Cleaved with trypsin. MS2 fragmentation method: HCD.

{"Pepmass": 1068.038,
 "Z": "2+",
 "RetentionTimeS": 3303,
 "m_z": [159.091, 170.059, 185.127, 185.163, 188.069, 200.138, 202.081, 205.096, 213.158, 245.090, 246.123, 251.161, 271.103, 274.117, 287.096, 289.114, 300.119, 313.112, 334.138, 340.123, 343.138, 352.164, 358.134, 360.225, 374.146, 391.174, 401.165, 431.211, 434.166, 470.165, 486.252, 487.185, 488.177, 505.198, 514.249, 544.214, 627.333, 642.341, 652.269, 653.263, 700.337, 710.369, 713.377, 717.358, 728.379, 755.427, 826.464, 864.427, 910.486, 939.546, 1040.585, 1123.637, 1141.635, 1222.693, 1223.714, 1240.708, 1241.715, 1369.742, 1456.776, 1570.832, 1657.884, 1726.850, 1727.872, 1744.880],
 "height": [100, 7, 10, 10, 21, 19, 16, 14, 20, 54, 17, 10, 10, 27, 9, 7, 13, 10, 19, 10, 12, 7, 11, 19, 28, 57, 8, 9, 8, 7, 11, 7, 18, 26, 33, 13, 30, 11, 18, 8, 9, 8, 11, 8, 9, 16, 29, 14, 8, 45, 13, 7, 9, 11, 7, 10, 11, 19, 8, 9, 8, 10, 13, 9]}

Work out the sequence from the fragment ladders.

For precursor m/z 1068.038 and charge 2+: neutral mass 2134.061 Da.

b ladder, read from the N-terminal end, beginning with a proton (1.007):
b2 185.127: +184.120 = a gap that may be A + L/I (this step gives no order)
b(n) 713.377: +528.250 = a gap, left open
b(n) 826.464: +113.087 = L/I
b(n) 939.546: +113.082 = L/I
b(n) 1040.585: +101.039 = T
b(n) 1141.635: +101.050 = T
b(n) 1240.708: +99.073 = V
b(n) 1369.742: +129.034 = E
b(n) 1456.776: +87.034 = S
b(n) 1570.832: +114.056 = N
b(n) 1744.880: +174.048 = possibly S + S
Last b ion to whole peptide (MH+, less water): 372.18 = possibly W + W

Partial sequence: <184.120><528.250>LLTTVESN<174.048><372.18>. Any L could be I.

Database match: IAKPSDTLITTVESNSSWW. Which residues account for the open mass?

IA accounts for the 184.120 gap (calc. 184.121).
KPSDT accounts for the 528.250 gap (calc. 528.254).
SS accounts for the 174.048 gap (calc. 174.064).
WW accounts for the 372.18 gap (calc. 372.159).
The whole peptide comes to 2134.058 Da, against 2134.061 measured.

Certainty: high
Fragment matches: {"159.091": "Imm-W", "185.127": "b2", "205.096": "y1", "271.103": "internal SNS-H2O", "289.114": "internal SNS", "300.119": "internal PSD", "391.174": "y2", "401.165": "internal PSDT", "431.211": "internal TTVE", "514.249": "internal PSDTL", "627.333": "internal PSDTLI", "713.377": "b7", "826.464": "b8", "864.427": "b17-NH3++", "939.546": "b9", "1040.585": "b10", "1123.637": "b11-H2O", "1141.635": "b11", "1222.693": "b12-H2O", "1240.708": "b12", "1241.715": "b12 isotope", "1369.742": "b13", "1456.776": "b14", "1570.832": "b15", "1726.850": "b17-H2O", "1727.872": "b17-NH3", "1744.880": "b17"}